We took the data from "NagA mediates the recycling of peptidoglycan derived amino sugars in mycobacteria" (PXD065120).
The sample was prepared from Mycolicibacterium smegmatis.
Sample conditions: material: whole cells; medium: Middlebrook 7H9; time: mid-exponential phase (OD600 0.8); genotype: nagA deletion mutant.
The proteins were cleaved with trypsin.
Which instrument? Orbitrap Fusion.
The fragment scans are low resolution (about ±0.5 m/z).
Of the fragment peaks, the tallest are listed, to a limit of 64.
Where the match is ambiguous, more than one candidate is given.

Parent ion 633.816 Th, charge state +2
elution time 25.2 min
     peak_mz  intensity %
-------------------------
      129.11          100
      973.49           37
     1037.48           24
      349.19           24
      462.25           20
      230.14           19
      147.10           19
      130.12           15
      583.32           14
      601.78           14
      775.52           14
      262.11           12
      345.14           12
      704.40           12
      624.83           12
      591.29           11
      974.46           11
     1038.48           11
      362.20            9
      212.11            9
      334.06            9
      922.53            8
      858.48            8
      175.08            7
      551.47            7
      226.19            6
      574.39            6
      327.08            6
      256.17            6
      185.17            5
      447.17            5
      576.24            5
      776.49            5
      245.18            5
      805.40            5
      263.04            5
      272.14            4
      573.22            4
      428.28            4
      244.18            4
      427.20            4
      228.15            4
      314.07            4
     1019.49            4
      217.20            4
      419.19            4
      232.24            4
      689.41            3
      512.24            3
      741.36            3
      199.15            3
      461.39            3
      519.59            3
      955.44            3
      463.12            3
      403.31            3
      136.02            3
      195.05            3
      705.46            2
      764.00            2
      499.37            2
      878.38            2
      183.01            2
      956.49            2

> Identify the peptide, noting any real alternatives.
1. TKDM[Oxidation]ALELSDK [99%]

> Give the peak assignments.
ion	m/z
y1-H2O	129.11
y1	147.10
b2-H2O	212.11
b2	230.14
y2-H2O	244.18
y2-NH3	245.18
y2	262.11
b3-H2O	327.08
b3	345.14
y3	349.19
y4	462.25
y4 13C	463.12
y5-H2O	573.22
y10 2+	583.32
y5	591.29
precursor-H2O 2+	624.83
y6	704.40
y6 13C	705.46
y7	775.52
y7 13C	776.49
b7	805.40
y8	922.53
y9-H2O	1019.49
y9	1037.48
y9 13C	1038.48

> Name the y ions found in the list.
y1, y2, y3, y4, y5, y6, y7, y8, y9 and y10.

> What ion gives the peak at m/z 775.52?
At m/z 775.52 the ion is y7, which denotes the last 7 residues (ALELSDK), charge 1+.

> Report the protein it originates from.
ATP-dependent Clp protease ATP-binding subunit ClpC1 (clpC1, A0R574), residues 744 to 754.

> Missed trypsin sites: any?
Yes; the enzyme missed 1, after K2.